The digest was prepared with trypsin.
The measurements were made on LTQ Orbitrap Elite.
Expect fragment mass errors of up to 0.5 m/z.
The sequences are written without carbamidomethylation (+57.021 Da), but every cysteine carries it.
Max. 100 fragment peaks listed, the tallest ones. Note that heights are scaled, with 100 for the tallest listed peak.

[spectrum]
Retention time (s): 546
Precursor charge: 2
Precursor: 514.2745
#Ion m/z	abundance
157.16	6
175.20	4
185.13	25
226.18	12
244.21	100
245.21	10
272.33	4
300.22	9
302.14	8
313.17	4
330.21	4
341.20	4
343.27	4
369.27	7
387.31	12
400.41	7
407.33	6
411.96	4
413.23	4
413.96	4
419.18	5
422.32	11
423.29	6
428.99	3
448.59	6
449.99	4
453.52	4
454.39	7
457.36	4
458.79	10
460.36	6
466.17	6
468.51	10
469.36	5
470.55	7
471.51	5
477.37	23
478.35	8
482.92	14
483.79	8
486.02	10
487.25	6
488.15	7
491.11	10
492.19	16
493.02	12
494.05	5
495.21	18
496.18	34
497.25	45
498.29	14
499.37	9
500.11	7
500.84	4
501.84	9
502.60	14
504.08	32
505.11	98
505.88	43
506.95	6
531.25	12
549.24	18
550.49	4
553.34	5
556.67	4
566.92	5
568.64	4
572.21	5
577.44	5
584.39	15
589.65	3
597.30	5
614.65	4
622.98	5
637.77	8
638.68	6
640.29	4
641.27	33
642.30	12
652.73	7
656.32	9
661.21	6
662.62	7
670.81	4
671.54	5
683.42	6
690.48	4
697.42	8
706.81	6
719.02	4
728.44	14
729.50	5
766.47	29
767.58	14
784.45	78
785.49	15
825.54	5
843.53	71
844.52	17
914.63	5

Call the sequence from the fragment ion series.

The precursor, m/z 514.2745 with charge state 2+, has neutral mass 1026.534 Da.

Starting from water plus a proton (19.018), the y series reads from the C-terminus:
y2 244.21: +225.19 = tentatively K/Q + P, order unknown
y3 343.27: +99.06 = V
y4 400.41: +57.14 = G
y5 497.25: +96.84 = P
y6 584.39: +87.14 = S
y7 641.27: +56.88 = G
y8 728.44: +87.17 = S
y9 843.53: +115.09 = D
MH+ minus the last y ion: 184.01 = tentatively A + L/I, or P + S, order unknown

b ladder from the N-terminus, baseline proton = 1.007:
b2 185.13: +184.12 = tentatively A + L/I, or P + S, order unknown
b3 300.22: +115.09 = D
b4 387.31: +87.09 = S
b6 531.25: +143.94 = tentatively G + S, order unknown
b? 784.45: +253.20 = tentatively P + R, order unknown
Gap between the last b ion and the whole peptide (MH+, less water): 225.08 = tentatively K/Q + P, order unknown

Partial sequence: <gap 184.12>DSGSPGV<gap 225.19>.

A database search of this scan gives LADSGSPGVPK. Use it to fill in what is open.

184.12: LA, 184.121 by calculation
225.19: PK, 225.148 by calculation
The whole peptide comes to 1026.535 Da, against 1026.534 measured.

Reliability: 0.99
Marked peaks:
- 157.16: a2
- 185.13: b2
- 226.18: y2-H2O
- 244.21: y2
- 300.22: b3
- 343.27: y3
- 369.27: b4-H2O
- 387.31: b4
- 400.41: y4
- 422.32: y9++
- 497.25: y5
- 498.29: y5 isotope
- 505.11: precursor-H2O++
- 531.25: b6
- 584.39: y6
- 641.27: y7
- 642.30: y7 isotope
- 728.44: y8
- 729.50: y8 isotope
- 766.47: b9-H2O
- 767.58: b9-H2O isotope
- 784.45: b9
- 785.49: b9 isotope
- 825.54: y9-H2O
- 843.53: y9
- 844.52: y9 isotope